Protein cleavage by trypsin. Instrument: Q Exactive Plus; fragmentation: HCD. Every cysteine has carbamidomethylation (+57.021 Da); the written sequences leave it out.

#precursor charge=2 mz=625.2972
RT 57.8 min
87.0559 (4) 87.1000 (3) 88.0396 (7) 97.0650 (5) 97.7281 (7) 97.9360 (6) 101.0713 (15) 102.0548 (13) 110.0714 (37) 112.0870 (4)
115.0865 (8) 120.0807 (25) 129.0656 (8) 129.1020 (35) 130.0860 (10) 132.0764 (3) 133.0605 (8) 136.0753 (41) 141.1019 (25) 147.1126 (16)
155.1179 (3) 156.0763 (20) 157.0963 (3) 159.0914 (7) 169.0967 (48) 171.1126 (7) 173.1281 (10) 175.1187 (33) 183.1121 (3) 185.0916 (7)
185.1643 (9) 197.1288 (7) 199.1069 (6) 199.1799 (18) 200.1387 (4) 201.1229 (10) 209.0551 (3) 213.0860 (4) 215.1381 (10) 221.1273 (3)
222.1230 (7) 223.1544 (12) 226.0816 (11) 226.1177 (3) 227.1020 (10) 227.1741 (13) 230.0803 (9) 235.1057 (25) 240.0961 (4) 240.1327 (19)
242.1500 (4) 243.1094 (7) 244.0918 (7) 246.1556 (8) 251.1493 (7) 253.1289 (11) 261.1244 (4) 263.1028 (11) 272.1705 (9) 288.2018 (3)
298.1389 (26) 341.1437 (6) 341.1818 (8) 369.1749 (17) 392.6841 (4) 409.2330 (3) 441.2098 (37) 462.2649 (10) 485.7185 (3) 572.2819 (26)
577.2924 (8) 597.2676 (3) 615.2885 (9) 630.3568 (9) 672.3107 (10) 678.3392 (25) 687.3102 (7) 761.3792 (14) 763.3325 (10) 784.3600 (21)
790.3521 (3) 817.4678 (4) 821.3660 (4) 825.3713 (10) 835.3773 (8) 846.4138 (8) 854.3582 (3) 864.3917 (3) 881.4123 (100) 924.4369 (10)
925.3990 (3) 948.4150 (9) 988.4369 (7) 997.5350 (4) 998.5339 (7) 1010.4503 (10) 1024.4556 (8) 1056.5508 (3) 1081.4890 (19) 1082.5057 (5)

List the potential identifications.
- APAEPPDYSFR (very strong, 99%)

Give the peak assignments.
881.4123: y7 | 169.0967: b2 | 136.0753: Imm-Y | 441.2098: y7^2 | 175.1187: y1 | 572.2819: y4 | 298.1389: internal-PAE | 141.1019: a2 | 120.0807: Imm-F | 784.3600: y6 | 240.1327: b3 | 1081.4890: y9 | 369.1749: b4 | 102.0548: Imm-E | 1010.4503: y8 | 341.1818: a4 | 687.3102: y5 | 88.0396: Imm-D | 222.1230: b3-H2O | 112.0870: Imm-R-NH3 | 392.6841: y6^2 | 864.3917: y7-NH3

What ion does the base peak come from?
Ion y7 is the peak at m/z 881.4123: the last 7 residues (PPDYSFR), charge 1+.

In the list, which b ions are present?
b2, b3 and b4.